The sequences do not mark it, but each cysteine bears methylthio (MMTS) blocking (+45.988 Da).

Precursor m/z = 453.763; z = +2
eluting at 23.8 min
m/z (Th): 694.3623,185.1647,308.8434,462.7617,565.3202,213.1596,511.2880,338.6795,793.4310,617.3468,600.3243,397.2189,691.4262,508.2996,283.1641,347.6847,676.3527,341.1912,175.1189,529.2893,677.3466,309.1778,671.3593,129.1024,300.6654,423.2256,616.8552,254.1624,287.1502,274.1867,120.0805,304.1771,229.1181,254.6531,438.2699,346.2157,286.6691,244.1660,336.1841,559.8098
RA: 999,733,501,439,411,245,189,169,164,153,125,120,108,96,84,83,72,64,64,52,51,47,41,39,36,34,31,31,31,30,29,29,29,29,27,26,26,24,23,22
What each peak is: y1 175.1189 | a2 185.1647 | b2 213.1596 | internal VE 229.1181 | y4^2+ 254.6531 | y2 274.1867 | y5^2+ 283.1641 | y6-18^2+ 338.6795 | y6^2+ 347.6847 | y7^2+ 397.2189 | y4 508.2996 | y5 565.3202 | y6-18 676.3527 | y6 694.3623 | y7 793.4310
Candidates:
* LVEGPHVR, probability 99%
Mods: none
Calculated mass: 905.5083 Da
Explained intensity: 60%
Bonds covered: 6 of 7
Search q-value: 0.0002
Source protein: Malonyl-CoA decarboxylase, mitochondrial (Mlycd, Q920F5)
Species: Rattus norvegicus
Order taken from the database: P5-H6

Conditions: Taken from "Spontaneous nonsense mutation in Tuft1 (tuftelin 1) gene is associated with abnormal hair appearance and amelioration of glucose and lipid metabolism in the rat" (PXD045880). Sample organism: Rattus norvegicus. The sample: strain: BXH6 recombinant inbred; material: liver; genotype: wild type. Digested with trypsin. Acquisition details: instrument Orbitrap Exploris 480, fragmentation HCD.